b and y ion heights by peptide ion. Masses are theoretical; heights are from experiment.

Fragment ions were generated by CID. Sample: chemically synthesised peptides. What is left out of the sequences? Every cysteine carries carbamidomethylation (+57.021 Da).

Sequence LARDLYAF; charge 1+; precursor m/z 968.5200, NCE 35
1. 341.230  12 (b(3))
2. 400.187  1 (y(3))
3. 456.257  42 (b(4))
4. 569.341  14 (b(5))
5. 628.298  2 (y(5))
6. 732.404  36 (b(6))
7. 784.399  24 (y(6))
8. 803.441  100 (b(7))
9. 855.436  9 (y(7))

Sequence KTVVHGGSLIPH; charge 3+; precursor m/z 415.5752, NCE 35
1. 156.077  17 (y(1))
2. 253.130  43 (y(2))
3. 283.176  12 (b(5)^2)
4. 283.668  4 (y(5)^2)
5. 312.179  6 (y(6)^2)
6. 340.198  3 (b(7)^2)
7. 366.214  9 (y(3))
8. 383.714  6 (b(8)^2)
9. 428.287  6 (b(4))
10. 440.256  11 (b(9)^2)
11. 458.754  8 (y(9)^2)
12. 479.298  6 (y(4))
13. 496.798  23 (b(10)^2)
14. 508.288  14 (y(10)^2)
15. 545.324  11 (b(11)^2)
16. 558.812  100 (y(11)^2)
17. 565.346  6 (b(5))
18. 566.330  5 (y(5))
19. 623.351  5 (y(6))
20. 680.373  18 (y(7))
21. 817.432  2 (y(8))
22. 879.505  2 (b(9))
23. 992.589  1 (b(10))

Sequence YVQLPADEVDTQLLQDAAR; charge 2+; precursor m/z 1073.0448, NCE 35
1. 317.193  3 (y(3))
2. 391.198  20 (b(3))
3. 432.220  5 (y(4))
4. 504.282  12 (b(4))
5. 508.280  1 (y(9)^2)
6. 560.279  10 (y(5))
7. 601.334  2 (b(5))
8. 672.372  2 (b(6))
9. 673.363  15 (y(6))
10. 786.447  16 (y(7))
11. 787.398  5 (b(7))
12. 821.408  15 (y(15)^2)
13. 877.950  12 (y(16)^2)
14. 914.505  10 (y(8))
15. 916.441  9 (b(8))
16. 941.979  12 (y(17)^2)
17. 991.513  1 (y(18)^2)
18. 1015.509  26 (b(9))
19. 1130.536  32 (b(10))
20. 1229.648  14 (y(11))
21. 1231.584  4 (b(11))
22. 1358.691  10 (y(12))
23. 1359.643  10 (b(12))
24. 1472.727  7 (b(13))
25. 1473.718  11 (y(13))
26. 1544.755  2 (y(14))
27. 1585.811  7 (b(14))
28. 1641.808  100 (y(15))
29. 1713.869  3 (b(15))
30. 1754.892  8 (y(16))
31. 1828.896  2 (b(16))
32. 1899.933  1 (b(17))
33. 1970.971  2 (b(18))